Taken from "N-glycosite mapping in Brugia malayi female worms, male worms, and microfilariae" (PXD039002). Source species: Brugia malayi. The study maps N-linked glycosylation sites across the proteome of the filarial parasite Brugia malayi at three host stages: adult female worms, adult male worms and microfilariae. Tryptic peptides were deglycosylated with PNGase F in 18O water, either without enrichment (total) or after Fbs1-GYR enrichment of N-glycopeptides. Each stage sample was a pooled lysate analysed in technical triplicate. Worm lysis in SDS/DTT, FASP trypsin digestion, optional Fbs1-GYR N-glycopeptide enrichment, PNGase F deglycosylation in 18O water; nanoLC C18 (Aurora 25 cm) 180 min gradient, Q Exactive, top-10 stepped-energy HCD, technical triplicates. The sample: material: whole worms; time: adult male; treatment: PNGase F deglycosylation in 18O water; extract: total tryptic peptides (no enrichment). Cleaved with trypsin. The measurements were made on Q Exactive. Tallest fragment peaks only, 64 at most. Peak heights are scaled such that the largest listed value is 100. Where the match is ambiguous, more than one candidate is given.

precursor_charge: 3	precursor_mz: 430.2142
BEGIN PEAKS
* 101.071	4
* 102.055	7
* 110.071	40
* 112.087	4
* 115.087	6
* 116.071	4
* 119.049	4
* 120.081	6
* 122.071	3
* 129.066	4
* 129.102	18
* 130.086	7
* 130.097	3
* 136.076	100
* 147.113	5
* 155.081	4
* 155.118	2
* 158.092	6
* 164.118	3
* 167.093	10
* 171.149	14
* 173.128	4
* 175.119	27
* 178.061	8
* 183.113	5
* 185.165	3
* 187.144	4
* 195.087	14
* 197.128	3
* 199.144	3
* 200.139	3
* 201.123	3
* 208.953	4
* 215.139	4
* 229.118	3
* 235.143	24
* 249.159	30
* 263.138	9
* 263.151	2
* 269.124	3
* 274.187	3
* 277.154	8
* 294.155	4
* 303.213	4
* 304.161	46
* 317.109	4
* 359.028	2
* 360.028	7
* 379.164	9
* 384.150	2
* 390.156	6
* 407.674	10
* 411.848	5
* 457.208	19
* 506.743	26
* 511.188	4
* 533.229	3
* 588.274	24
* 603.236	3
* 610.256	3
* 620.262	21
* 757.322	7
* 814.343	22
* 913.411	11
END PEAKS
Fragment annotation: 136.076 = immonium Y, 304.161 = y2, 110.071 = immonium H, 249.159 = a2, 175.119 = y1, 506.743 = y9++, 588.274 = y10++, 235.143 = internal-YV-CO, 814.343 = y7, 620.262 = y5, 457.208 = y8++, 195.087 = internal-GH, 171.149 = internal-VV-CO, 913.411 = y8, 407.674 = y7++, 167.093 = internal-GH-CO, 263.138 = internal-YV, 379.164 = y6++, 277.154 = b2, 757.322 = y6, 102.055 = immonium E, 158.092 = y1-NH3, 112.087 = immonium R-NH3, 294.155 = internal-VGH, 317.109 = internal-SND, 199.144 = internal-VV, 533.229 = y4, 603.236 = y5-NH3
Potential peptides:
1. IYVVGHSNDER: 99%
PTMs: none
Intensity explained: 76%
Cleavages seen: 9 of 10
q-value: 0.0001
From protein: Cuticlin 1, putative (Bma-cutl-14, A0A4E9FQA4)
Protein positions: 65-75
Protein's organism: Brugia malayi
Order taken from the database: N8-D9